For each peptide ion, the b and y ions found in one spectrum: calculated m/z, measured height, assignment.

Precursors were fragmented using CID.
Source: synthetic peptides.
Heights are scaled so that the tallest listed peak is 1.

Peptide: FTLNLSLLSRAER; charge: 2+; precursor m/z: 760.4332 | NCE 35
249.123;0.07 b(2)
304.162;0.06 y(2)
362.207;0.03 b(3)
366.212;0.01 y(6)^2
375.199;0.18 y(3)
422.754;0.03 y(7)^2
466.270;0.05 y(8)^2
476.250;0.17 b(4)
522.812;0.15 y(9)^2
531.300;0.05 y(4)
573.338;0.03 b(10)^2
579.833;0.10 y(10)^2
589.334;0.16 b(5)
618.332;0.13 y(5)
636.375;0.29 y(11)^2
673.377;0.03 b(12)^2
676.366;0.04 b(6)
686.899;0.14 y(12)^2
731.416;0.21 y(6)
789.451;0.03 b(7)
844.500;0.08 y(7)
902.535;0.04 b(8)
931.532;0.22 y(8)
989.567;0.01 b(9)
1044.616;0.06 y(9)
1145.668;0.18 b(10)
1158.659;0.05 y(10)
1216.705;0.08 b(11)
1271.743;0.02 y(11)
1345.747;1.00 b(12)
1372.791;0.01 y(12)

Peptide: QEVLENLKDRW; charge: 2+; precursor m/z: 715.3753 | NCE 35
205.097;0.04 y(1)
258.108;0.07 b(2)
357.177;0.13 b(3)
359.206;0.04 y(5)^2
361.198;0.34 y(2)
416.227;0.06 y(6)^2
470.261;0.09 b(4)
476.225;0.26 y(3)
477.766;0.01 b(8)^2
480.749;0.07 y(7)^2
535.280;0.03 b(9)^2
537.291;0.15 y(8)^2
586.825;0.28 y(9)^2
599.304;0.19 b(5)
604.320;1.00 y(4)
651.346;0.30 y(10)^2
717.404;0.01 y(5)
826.430;0.10 b(7)
831.447;0.36 y(6)
954.525;0.10 b(8)
960.490;0.34 y(7)
1069.552;0.10 b(9)
1073.574;0.19 y(8)
1172.642;0.14 y(9)
1225.654;0.14 b(10)
1301.685;0.01 y(10)

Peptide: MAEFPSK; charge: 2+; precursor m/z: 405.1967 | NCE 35
147.113;0.01 y(1)
203.085;0.34 b(2)
234.145;0.01 y(2)
304.158;0.01 y(5)^2
331.198;0.09 y(3)
332.127;0.13 b(3)
339.676;0.02 y(6)^2
478.266;0.24 y(4)
479.196;0.12 b(4)
576.249;0.01 b(5)
607.309;1.00 y(5)
663.281;0.01 b(6)
678.346;0.78 y(6)

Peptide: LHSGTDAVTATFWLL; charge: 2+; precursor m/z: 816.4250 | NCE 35
245.186;0.02 y(2)
251.150;0.01 b(2)
338.182;0.01 b(3)
391.196;0.01 b(8)^2
395.204;0.01 b(4)
431.265;0.08 y(3)
477.238;0.01 b(10)^2
496.251;0.01 b(5)
527.762;0.01 b(11)^2
578.334;0.05 y(4)
601.296;0.03 b(12)^2
611.278;0.04 b(6)
679.381;0.07 y(5)
682.315;0.07 b(7)
694.336;0.37 b(13)^2
750.878;1.00 b(14)^2
781.384;0.22 b(8)
851.466;0.09 y(7)
882.432;0.07 b(9)
950.535;0.02 y(8)
953.469;0.17 b(10)
1021.572;0.03 y(9)
1054.516;0.11 b(11)
1136.599;0.01 y(10)
1201.585;0.15 b(12)
1237.646;0.01 y(11)
1294.668;0.01 y(12)
1381.700;0.01 y(13)
1387.664;0.12 b(13)
1500.748;0.01 b(14)
1518.759;0.01 y(14)

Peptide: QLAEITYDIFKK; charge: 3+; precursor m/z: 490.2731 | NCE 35
147.113;0.04 y(1)
211.642;0.01 y(3)^2
242.150;0.04 b(2)
268.184;0.25 y(4)^2
275.208;0.03 y(2)
313.187;0.01 b(3)
325.697;0.10 y(5)^2
407.229;0.53 y(6)^2
422.276;0.23 y(3)
442.230;0.04 b(4)
457.753;0.73 y(7)^2
514.295;1.00 y(8)^2
535.360;0.19 y(4)
555.314;0.02 b(5)
578.816;0.41 y(9)^2
614.335;0.96 y(10)^2
650.387;0.43 y(5)
656.361;0.02 b(6)
661.853;0.19 b(11)^2
670.877;0.08 y(11)^2
813.451;0.35 y(6)
819.425;0.01 b(7)
914.498;0.06 y(7)
934.452;0.01 b(8)
1027.582;0.01 y(8)
1047.536;0.01 b(9)
1194.604;0.01 b(10)

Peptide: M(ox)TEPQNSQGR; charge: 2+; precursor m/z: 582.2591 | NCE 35
175.119;0.05 y(1)
232.140;0.05 y(2)
249.090;0.34 b(2)
360.199;0.06 y(3)
378.133;0.39 b(3)
393.696;0.09 y(7)^2
447.231;0.07 y(4)
475.186;0.03 b(4)
508.741;0.07 y(9)^2
603.244;0.02 b(5)
689.333;0.06 y(6)
717.287;0.07 b(6)
786.385;1.00 y(7)
804.319;0.05 b(7)
915.428;0.11 y(8)
932.378;0.02 b(8)
989.399;0.03 b(9)
1016.476;0.03 y(9)

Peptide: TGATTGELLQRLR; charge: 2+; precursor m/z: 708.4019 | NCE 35
230.114;0.10 b(3)
288.203;0.44 y(2)
331.161;0.10 b(4)
399.769;0.68 y(6)^2
432.209;0.05 b(5)
444.304;0.36 y(3)
464.290;0.10 y(7)^2
489.230;0.10 b(6)
492.801;0.31 y(8)^2
543.325;0.33 y(9)^2
564.804;0.25 b(11)^2
572.363;0.26 y(4)
593.849;0.28 y(10)^2
618.273;0.15 b(7)
621.346;0.20 b(12)^2
629.367;0.38 y(11)^2
657.878;0.30 y(12)^2
685.447;0.96 y(5)
731.357;0.10 b(8)
798.531;0.82 y(6)
844.441;0.08 b(9)
927.573;0.13 y(7)
972.500;0.07 b(10)
984.595;0.13 y(8)
1085.643;0.21 y(9)
1128.601;0.42 b(11)
1186.690;0.07 y(10)
1241.685;1.00 b(12)
1257.727;0.01 y(11)

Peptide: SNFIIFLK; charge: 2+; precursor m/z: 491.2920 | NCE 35
147.113;0.02 y(1)
202.082;0.36 b(2)
260.197;0.04 y(2)
317.220;0.01 y(5)^2
349.151;0.29 b(3)
390.755;0.08 y(6)^2
407.265;0.31 y(3)
447.776;0.04 y(7)^2
462.235;0.19 b(4)
520.349;0.69 y(4)
575.319;0.11 b(5)
633.433;0.59 y(5)
722.387;0.04 b(6)
780.502;1.00 y(6)
835.471;0.06 b(7)
894.545;0.01 y(7)

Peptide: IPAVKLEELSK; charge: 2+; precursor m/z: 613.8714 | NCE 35
211.144;0.02 b(2)
234.145;0.03 y(2)
255.176;0.01 b(5)^2
282.181;0.03 b(3)
303.161;0.01 y(5)^2
347.229;0.04 y(3)
376.239;0.01 b(7)^2
381.250;0.05 b(4)
423.750;0.01 y(7)^2
473.284;0.01 y(8)^2
476.271;0.04 y(4)
497.303;0.01 b(9)^2
508.803;0.16 y(9)^2
509.345;0.16 b(5)
540.819;0.02 b(10)^2
557.329;1.00 y(10)^2
605.314;0.55 y(5)
622.429;0.01 b(6)
718.398;0.13 y(6)
751.471;0.04 b(7)
846.493;0.16 y(7)
880.514;0.06 b(8)
945.562;0.10 y(8)
993.598;0.06 b(9)
1016.599;0.11 y(9)
1080.630;0.05 b(10)
1113.651;0.03 y(10)

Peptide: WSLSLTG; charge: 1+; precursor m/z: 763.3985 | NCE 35
274.119;0.05 b(2)
290.171;0.01 y(3)
377.203;0.07 y(4)
387.203;0.12 b(3)
474.235;0.25 b(4)
490.287;0.24 y(5)
577.319;0.05 y(6)
587.319;1.00 b(5)
688.366;0.91 b(6)

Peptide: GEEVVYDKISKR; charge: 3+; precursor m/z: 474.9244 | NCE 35
152.111;0.01 y(2)^2
175.119;0.01 y(1)
187.071;0.08 b(2)
195.627;0.01 y(3)^2
252.169;0.01 y(4)^2
303.214;0.01 y(2)
316.216;0.07 y(5)^2
373.730;0.01 y(6)^2
390.246;0.02 y(3)
415.182;0.02 b(4)
460.722;0.01 b(8)^2
503.330;0.02 y(4)
514.251;0.01 b(5)
517.264;0.01 b(9)^2
554.330;0.18 y(9)^2
560.780;0.01 b(10)^2
618.851;1.00 y(10)^2
631.425;0.01 y(5)
677.314;0.01 b(6)
683.372;0.01 y(11)^2
746.452;0.01 y(6)
792.341;0.01 b(7)
909.515;0.01 y(7)
920.436;0.01 b(8)
1008.584;0.01 y(8)
1033.520;0.01 b(9)
1120.552;0.01 b(10)

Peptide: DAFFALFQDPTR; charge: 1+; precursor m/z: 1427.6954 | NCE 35
481.208;0.01 b(4)
488.246;0.01 y(4)
552.245;0.02 b(5)
616.305;0.01 y(5)
665.329;0.02 b(6)
763.373;0.02 y(6)
812.398;0.02 b(7)
876.457;0.02 y(7)
940.456;0.01 b(8)
947.495;0.03 y(8)
1055.483;0.01 b(9)
1094.563;0.02 y(9)
1152.536;0.01 b(10)
1241.631;0.04 y(10)
1253.584;0.01 b(11)
1312.668;1.00 y(11)